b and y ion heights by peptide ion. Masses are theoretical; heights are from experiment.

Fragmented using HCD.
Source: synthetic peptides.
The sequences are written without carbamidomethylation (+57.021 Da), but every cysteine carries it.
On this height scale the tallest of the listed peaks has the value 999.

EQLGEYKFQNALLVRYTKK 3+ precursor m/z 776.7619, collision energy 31
147.113, Intensität 440 "y(1)"
258.108, Intensität 999 "b(2)"
275.208, Intensität 133 "y(2)"
371.193, Intensität 111 "b(3)"
376.255, Intensität 58 "y(3)"
428.214, Intensität 33 "b(4)"
454.290, Intensität 56 "y(7)++"
510.832, Intensität 67 "y(8)++"
539.319, Intensität 46 "y(4)"
546.350, Intensität 51 "y(9)++"
557.257, Intensität 42 "b(5)"
603.372, Intensität 36 "y(10)++"
654.815, Intensität 37 "b(11)++"
667.401, Intensität 90 "y(11)++"
695.420, Intensität 168 "y(5)"
740.935, Intensität 272 "y(12)++"
767.899, Intensität 27 "b(13)++"
794.488, Intensität 252 "y(6)"
804.983, Intensität 241 "y(13)++"
886.515, Intensität 361 "y(14)++"
907.572, Intensität 432 "y(7)"
951.036, Intensität 130 "y(15)++"
979.547, Intensität 836 "y(16)++"
995.483, Intensität 27 "b(8)"
1020.656, Intensität 265 "y(8)"
1036.089, Intensität 542 "y(17)++"
1205.736, Intensität 181 "y(10)"
1333.795, Intensität 92 "y(11)"
1480.863, Intensität 127 "y(12)"

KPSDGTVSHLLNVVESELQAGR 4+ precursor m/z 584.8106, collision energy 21
175.119, Intensität 12 "y(1)"
216.122, Intensität 42 "y(4)++"
232.140, Intensität 88 "y(2)"
272.664, Intensität 121 "y(5)++"
303.178, Intensität 242 "y(3)"
337.185, Intensität 17 "y(6)++"
380.701, Intensität 125 "y(7)++"
417.223, Intensität 22 "b(12)+++"
431.236, Intensität 495 "y(4)"
445.222, Intensität 70 "y(8)++"
450.245, Intensität 60 "b(13)+++"
483.268, Intensität 185 "b(14)+++"
494.757, Intensität 26 "y(9)++"
526.282, Intensität 124 "b(15)+++"
544.320, Intensität 417 "y(5)"
555.293, Intensität 67 "b(16)+++"
568.309, Intensität 41 "b(11)++"
598.307, Intensität 32 "b(17)+++"
625.330, Intensität 282 "b(12)++"
636.002, Intensität 67 "b(18)+++"
637.009, Intensität 16 "y(18)+++"
673.363, Intensität 110 "y(6)"
674.865, Intensität 999 "b(13)++"
678.688, Intensität 19 "b(19)+++"
702.367, Intensität 24 "b(20)+++"
724.399, Intensität 430 "b(14)++"
760.395, Intensität 241 "y(7)"
788.920, Intensität 363 "b(15)++"
832.436, Intensität 107 "b(16)++"
889.437, Intensität 321 "y(8)"
896.957, Intensität 379 "b(17)++"
953.499, Intensität 37 "b(18)++"
955.010, Intensität 15 "y(18)++"

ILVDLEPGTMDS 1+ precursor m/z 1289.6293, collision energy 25
441.271, Intensität 21 "b(4)"
554.355, Intensität 19 "b(5)"
607.239, Intensität 999 "y(6)"
683.397, Intensität 91 "b(6)"
736.282, Intensität 63 "y(7)"
938.519, Intensität 38 "b(9)"
1069.560, Intensität 34 "b(10)"
1184.587, Intensität 27 "b(11)"

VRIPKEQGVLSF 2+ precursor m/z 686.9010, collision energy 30
166.086, Intensität 194 "y(1)"
253.118, Intensität 564 "y(2)"
256.177, Intensität 340 "b(2)"
362.229, Intensität 40 "b(6)++"
366.202, Intensität 197 "y(3)"
369.261, Intensität 670 "b(3)"
426.259, Intensität 86 "b(7)++"
454.769, Intensität 115 "b(8)++"
465.271, Intensität 12 "y(4)"
466.314, Intensität 75 "b(4)"
504.303, Intensität 702 "b(9)++"
522.292, Intensität 30 "y(5)"
560.846, Intensität 999 "b(10)++"
594.409, Intensität 261 "b(5)"
604.362, Intensität 567 "b(11)++"
637.367, Intensität 25 "y(11)++"
650.351, Intensität 48 "y(6)"
723.451, Intensität 278 "b(6)"
779.393, Intensität 22 "y(7)"
851.510, Intensität 208 "b(7)"
907.488, Intensität 22 "y(8)"
908.531, Intensität 118 "b(8)"
1004.541, Intensität 91 "y(9)"
1007.600, Intensität 400 "b(9)"
1117.625, Intensität 52 "y(10)"
1120.684, Intensität 173 "b(10)"
1207.716, Intensität 17 "b(11)"